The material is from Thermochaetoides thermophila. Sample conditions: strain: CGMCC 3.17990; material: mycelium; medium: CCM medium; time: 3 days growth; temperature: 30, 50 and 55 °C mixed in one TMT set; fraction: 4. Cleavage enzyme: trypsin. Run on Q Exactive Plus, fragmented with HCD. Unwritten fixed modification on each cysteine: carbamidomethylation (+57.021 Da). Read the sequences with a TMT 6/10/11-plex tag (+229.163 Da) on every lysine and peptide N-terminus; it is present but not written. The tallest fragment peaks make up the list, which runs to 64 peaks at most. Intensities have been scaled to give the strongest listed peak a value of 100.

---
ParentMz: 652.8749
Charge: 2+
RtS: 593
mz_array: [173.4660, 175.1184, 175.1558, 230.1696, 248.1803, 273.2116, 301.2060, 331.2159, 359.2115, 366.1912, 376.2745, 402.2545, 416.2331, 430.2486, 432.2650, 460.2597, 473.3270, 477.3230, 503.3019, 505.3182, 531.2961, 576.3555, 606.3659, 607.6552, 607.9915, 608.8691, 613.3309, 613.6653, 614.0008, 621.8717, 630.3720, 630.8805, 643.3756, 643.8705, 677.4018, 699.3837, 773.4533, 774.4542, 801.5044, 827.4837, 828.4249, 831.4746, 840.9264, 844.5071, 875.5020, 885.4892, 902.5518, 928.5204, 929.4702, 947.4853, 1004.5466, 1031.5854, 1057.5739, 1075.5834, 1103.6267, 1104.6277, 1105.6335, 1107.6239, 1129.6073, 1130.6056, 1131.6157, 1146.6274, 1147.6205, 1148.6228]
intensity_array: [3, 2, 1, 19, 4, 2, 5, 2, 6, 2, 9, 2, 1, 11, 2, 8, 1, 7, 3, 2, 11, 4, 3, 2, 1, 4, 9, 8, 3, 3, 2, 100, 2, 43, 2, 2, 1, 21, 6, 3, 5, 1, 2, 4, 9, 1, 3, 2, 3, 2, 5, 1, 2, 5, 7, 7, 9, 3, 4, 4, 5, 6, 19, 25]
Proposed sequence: AETPAETK (0.99)
Elemental formula: C51[13C]8H99N11[15N]2O19
Matched intensity: 36%
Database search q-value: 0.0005
Source protein: Uncharacterized protein (CTHT_0052820, G0SDS5)
Position in protein: 3361-3368
Labelled peaks:
m/z 230.1696: tag ion
m/z 273.2116: a1
m/z 301.2060: b1
m/z 376.2745: y1
m/z 402.2545: a2
m/z 430.2486: b2
m/z 477.3230: y2
m/z 503.3019: a3
m/z 531.2961: b3
m/z 606.3659: y3
m/z 643.8705: p-H2O(2+)
m/z 677.4018: y4
m/z 699.3837: b5
m/z 774.4542: y5
m/z 828.4249: b6
m/z 875.5020: y6
m/z 929.4702: b7
m/z 1004.5466: y7